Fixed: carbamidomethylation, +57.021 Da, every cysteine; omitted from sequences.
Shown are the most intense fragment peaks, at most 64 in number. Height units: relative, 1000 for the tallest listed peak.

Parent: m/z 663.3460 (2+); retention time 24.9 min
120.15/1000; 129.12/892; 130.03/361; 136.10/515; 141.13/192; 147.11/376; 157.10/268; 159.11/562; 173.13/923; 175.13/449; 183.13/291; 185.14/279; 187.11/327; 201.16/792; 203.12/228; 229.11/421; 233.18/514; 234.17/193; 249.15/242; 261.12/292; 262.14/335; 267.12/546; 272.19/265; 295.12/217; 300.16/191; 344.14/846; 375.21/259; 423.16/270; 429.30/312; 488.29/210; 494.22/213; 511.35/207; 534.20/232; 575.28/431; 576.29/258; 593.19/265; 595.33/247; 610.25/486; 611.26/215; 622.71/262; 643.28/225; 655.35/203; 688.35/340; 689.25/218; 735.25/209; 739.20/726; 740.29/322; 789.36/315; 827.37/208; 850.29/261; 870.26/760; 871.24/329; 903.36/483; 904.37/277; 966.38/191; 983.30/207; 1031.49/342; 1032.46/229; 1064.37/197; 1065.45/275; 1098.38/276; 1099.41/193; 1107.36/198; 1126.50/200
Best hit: M(ox)FQNTLSLLSR, confident
Backbone bonds with an ion: 9 of 10
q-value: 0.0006
Source protein: Relative of woc, isoform C (row, A0A0B4KER0)
Residues: 512-522
Marked peaks: 175.13 is y1; 262.14 is y2; 375.21 is y3; 488.29 is y4; 575.28 is y5; 688.35 is y6; 789.36 is y7; 903.36 is y8; 1031.49 is y9; 295.12 is b2; 423.16 is b3; 1064.37 is b9; 157.10 is y1-H2O; 267.12 is a2; 120.15 is imm. F; 904.37 is y8 iso1; 1032.46 is y9 iso1

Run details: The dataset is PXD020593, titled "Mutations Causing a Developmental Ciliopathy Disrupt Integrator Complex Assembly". The study's record names Drosophila melanogaster and Homo sapiens. Sample conditions: strain: S2. The digesting enzyme was trypsin. Spectra were acquired on Orbitrap Fusion. Expect fragment mass errors of up to 0.5 m/z.